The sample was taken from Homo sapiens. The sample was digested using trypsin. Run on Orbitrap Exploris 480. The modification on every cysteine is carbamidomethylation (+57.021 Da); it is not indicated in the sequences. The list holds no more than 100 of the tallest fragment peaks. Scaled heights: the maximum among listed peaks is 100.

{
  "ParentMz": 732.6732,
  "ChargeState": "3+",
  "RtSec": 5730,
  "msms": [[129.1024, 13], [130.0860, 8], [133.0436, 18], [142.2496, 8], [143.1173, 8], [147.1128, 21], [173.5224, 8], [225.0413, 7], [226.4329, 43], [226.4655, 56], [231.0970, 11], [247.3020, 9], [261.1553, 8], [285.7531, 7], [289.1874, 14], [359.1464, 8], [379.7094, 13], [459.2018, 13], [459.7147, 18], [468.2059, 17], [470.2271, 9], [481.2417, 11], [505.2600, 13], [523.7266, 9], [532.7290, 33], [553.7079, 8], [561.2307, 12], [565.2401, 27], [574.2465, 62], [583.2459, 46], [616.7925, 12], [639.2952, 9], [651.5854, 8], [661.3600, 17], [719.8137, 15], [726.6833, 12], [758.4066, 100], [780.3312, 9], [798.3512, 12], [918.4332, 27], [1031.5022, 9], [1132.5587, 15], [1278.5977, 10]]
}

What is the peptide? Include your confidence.
ETLHDAMHETLCPGVTDAAK, 99%

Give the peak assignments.
129.1024 y1-H2O+; 130.0860 y1-NH3+; 133.0436 immonium C(cam); 147.1128 y1+; 231.0970 b2+; 289.1874 y3+; 379.7094 y8++; 459.2018 b8-H2O++; 459.7147 y9++; 468.2059 b8++; 470.2271 internal PGVTD; 481.2417 b4+; 505.2600 y5+; 523.7266 b9-H2O++; 532.7290 b9++; 574.2465 b10-H2O++; 583.2459 b10++; 661.3600 y7+; 719.8137 b12++; 726.6833 prec-H2O+++; 758.4066 y8+; 780.3312 b7-H2O+; 798.3512 b7+; 918.4332 y9+; 1031.5022 y10+; 1132.5587 y11+; 1278.5977 b11+

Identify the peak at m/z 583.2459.
The signal at m/z 583.2459 corresponds to b10++, namely the first 10 residues (ETLHDAMHET), charge 2+.

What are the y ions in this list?
y1, y3, y5, y7, y8, y9, y10 and y11.